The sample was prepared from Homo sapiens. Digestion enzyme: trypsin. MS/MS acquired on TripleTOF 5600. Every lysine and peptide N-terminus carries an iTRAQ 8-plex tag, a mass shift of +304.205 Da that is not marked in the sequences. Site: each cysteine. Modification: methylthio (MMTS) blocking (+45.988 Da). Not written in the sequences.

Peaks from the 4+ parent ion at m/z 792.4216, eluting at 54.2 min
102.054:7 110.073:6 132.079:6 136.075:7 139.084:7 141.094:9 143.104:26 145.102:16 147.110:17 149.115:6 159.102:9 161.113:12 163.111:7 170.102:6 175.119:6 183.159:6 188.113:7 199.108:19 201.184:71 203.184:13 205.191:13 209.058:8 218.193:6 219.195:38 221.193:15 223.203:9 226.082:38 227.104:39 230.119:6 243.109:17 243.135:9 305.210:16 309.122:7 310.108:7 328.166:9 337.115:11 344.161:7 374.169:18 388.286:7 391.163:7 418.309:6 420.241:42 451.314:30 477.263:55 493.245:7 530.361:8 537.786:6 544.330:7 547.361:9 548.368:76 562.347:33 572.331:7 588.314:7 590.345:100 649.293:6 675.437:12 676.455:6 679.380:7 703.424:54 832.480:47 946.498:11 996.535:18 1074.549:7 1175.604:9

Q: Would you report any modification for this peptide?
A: No, none to report.

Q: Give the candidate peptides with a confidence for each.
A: DGLLENQTPEFFQDVCKPK (confidence 99%)

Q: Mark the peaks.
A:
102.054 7 immonium E
110.073 6 ?
132.079 6 ?
136.075 7 ?
139.084 7 ?
141.094 9 ?
143.104 26 ?
145.102 16 ?
147.110 17 ?
149.115 6 ?
159.102 9 ?
161.113 12 ?
163.111 7 ?
170.102 6 ?
175.119 6 ?
183.159 6 ?
188.113 7 ?
199.108 19 internal-TP
201.184 71 ?
203.184 13 ?
205.191 13 ?
209.058 8 ?
218.193 6 ?
219.195 38 ?
221.193 15 ?
223.203 9 ?
226.082 38 ?
227.104 39 internal-PE
230.119 6 ?
243.109 17 internal-NQ
243.135 9 internal-LE
305.210 16 intact tag
309.122 7 ?
310.108 7 ?
328.166 9 ?
337.115 11 ?
344.161 7 ?
374.169 18 internal-PEF
388.286 7 ?
391.163 7 internal-FQD
418.309 6 ?
420.241 42 b1
451.314 30 y1
477.263 55 b2
493.245 7 ?
530.361 8 y2-H2O
537.786 6 ?
544.330 7 ?
547.361 9 ?
548.368 76 y2
562.347 33 a3
572.331 7 b3-H2O
588.314 7 ?
590.345 100 b3
649.293 6 internal-PEFFQ
675.437 12 a4
676.455 6 ?
679.380 7 ?
703.424 54 b4
832.480 47 b5
946.498 11 b6
996.535 18 y11²⁺
1074.549 7 ?
1175.604 9 b8

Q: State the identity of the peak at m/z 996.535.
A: The peak at m/z 996.535 belongs to y11²⁺, i.e. the last 11 residues (PEFFQDVCKPK), charge 2+.